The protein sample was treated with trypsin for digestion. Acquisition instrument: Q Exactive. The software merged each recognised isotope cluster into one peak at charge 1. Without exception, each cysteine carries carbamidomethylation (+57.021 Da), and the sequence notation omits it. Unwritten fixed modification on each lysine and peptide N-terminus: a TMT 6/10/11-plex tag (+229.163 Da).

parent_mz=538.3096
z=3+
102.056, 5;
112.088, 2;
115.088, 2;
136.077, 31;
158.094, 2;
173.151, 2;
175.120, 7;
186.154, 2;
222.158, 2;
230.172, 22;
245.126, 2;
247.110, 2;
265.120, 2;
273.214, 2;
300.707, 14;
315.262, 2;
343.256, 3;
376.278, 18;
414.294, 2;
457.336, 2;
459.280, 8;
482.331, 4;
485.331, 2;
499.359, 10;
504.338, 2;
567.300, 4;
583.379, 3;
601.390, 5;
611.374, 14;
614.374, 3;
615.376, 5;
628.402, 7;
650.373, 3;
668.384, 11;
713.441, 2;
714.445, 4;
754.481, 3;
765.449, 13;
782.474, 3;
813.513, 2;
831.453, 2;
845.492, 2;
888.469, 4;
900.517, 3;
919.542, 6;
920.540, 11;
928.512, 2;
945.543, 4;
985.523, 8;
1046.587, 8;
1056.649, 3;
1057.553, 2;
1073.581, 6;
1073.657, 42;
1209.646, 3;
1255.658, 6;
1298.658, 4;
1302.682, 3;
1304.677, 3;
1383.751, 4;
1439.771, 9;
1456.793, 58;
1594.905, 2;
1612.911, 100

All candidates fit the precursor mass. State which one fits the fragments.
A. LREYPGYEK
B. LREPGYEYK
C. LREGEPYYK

Answer B: LREPGYEYK. Tally of matched b and y ions: 7 for A, 10 for B and 6 for C.

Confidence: firm, 99%
Matched peaks:
102.056  Imm-E
112.088  Imm-R-NH3
136.077  Imm-Y
230.172  tag ion
315.262  a1
343.256  b1
376.278  y1
482.331  b2-NH3
499.359  b2
611.374  b3-NH3
628.402  b3
650.373  y3-H2O
668.384  y3
754.481  a5
765.449  b5-NH3
782.474  b5
831.453  y4
888.469  y5
928.512  b6-NH3
945.543  b6
985.523  y6
1057.553  b7-NH3
1612.911  prec